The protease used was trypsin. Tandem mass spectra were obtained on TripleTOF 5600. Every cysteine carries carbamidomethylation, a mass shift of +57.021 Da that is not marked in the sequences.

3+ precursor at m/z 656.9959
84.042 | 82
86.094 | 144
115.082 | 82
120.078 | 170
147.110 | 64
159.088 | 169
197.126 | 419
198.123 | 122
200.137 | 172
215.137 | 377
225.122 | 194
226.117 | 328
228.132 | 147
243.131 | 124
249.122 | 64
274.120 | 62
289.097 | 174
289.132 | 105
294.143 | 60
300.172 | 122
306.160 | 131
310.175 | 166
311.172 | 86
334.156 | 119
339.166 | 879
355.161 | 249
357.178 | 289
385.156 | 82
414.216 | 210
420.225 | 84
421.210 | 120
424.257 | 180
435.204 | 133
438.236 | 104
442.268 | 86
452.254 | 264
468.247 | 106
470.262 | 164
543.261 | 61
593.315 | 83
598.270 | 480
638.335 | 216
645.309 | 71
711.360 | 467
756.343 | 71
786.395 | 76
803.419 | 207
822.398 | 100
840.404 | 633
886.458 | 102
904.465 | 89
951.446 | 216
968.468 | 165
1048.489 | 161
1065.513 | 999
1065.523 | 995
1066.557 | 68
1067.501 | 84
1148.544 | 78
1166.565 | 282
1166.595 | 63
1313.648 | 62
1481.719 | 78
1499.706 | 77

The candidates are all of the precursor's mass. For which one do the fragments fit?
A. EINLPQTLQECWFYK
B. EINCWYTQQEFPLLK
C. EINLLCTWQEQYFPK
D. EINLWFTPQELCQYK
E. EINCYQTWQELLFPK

D (EINLWFTPQELCQYK). Per candidate, the matched b and y ions number 7 for A, 3 for B, 5 for C, 15 for D and 3 for E.

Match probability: 0.99
What each peak is:
mz,ion
86.094,immonium L/I
147.110,y(1)
215.137,a(2)
225.122,b(2)-H2O
243.131,b(2)
289.097,int. CQ
300.172,int. LW
310.175,y(2)
334.156,int. WF
339.166,b(3)-H2O
357.178,b(3)
414.216,int. NLW
420.225,y(3)-H2O
421.210,y(3)-NH3
435.204,int. WFT
438.236,y(3)
442.268,a(4)
452.254,b(4)-H2O
468.247,int. PQEL
470.262,b(4)
598.270,y(4)
638.335,b(5)-H2O
711.360,y(5)
756.343,int. PQELCQ
786.395,b(6)-NH3
803.419,b(6)
822.398,y(6)-H2O
840.404,y(6)
886.458,b(7)-H2O
904.465,b(7)
951.446,y(7)-NH3
968.468,y(7)
1048.489,y(8)-NH3
1065.513,y(8)
1148.544,y(9)-H2O
1166.565,y(9)
1313.648,y(10)
1481.719,y(11)-H2O
1499.706,y(11)